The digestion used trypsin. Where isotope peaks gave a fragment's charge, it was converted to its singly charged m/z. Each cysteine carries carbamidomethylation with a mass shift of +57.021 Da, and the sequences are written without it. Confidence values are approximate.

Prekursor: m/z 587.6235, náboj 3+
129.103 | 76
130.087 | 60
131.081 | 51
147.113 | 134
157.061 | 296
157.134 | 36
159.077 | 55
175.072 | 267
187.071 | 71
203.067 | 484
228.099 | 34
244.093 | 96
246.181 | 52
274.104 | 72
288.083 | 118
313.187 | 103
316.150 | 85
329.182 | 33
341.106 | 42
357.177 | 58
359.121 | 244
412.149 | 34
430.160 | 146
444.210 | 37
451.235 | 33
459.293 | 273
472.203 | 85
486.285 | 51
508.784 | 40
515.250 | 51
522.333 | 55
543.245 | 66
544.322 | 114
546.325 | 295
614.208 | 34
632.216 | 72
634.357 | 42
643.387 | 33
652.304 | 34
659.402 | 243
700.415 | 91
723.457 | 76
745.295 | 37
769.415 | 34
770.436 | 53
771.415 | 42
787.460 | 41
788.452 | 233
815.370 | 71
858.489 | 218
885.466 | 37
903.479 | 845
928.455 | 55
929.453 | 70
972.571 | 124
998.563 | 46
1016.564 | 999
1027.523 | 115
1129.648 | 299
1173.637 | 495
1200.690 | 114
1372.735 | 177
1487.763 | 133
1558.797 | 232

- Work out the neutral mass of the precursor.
  Multiplying (m/z − 1.00728) by 3 gives a neutral mass of 1759.849 Da.

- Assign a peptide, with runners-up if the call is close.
  1) SDADGDAIIDEISPSKK (99%)

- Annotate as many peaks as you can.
  129.103 y1-H2O; 130.087 y1-NH3; 147.113 y1; 159.077 internal DA-CO; 175.072 a2; 187.071 internal DA; 203.067 b2; 244.093 internal ADG; 274.104 b3; 288.083 internal DGD; 313.187 internal PSK; 357.177 internal GDAI; 359.121 internal DADG; 459.293 y4; 508.784 y9^2; 546.325 y5; 614.208 b7-H2O; 632.216 b7; 745.295 b8; 770.436 y7-H2O; 788.452 y7; 885.466 y8-H2O; 903.479 y8; 1016.564 y9; 1129.648 y10; 1200.690 y11; 1372.735 y13; 1487.763 y14; 1558.797 y15

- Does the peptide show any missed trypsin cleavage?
  After K16; 1 in total.